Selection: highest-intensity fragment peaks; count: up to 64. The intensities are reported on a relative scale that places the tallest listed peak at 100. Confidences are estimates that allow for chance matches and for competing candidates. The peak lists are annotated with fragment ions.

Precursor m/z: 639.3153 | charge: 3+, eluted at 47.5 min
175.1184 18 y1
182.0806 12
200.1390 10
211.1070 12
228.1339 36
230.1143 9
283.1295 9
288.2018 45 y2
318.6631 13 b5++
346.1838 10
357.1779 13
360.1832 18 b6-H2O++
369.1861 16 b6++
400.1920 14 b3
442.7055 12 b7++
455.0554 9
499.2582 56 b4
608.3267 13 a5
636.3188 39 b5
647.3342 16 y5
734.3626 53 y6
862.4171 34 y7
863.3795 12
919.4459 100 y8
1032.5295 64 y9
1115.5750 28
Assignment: RNEVHTM(ox)LGQSTEEIR, 99%
Chemical formula: C77H130N26O29S; Calculated mass: 1914.9218 Da; Precursor mass error: +1.2 ppm; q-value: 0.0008; Neutral mass: 1914.924 Da; Peptide ends: one end was not made by the enzyme

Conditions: The peptides come from proteins digested with trypsin. Measurements were performed with Q Exactive Plus as the instrument.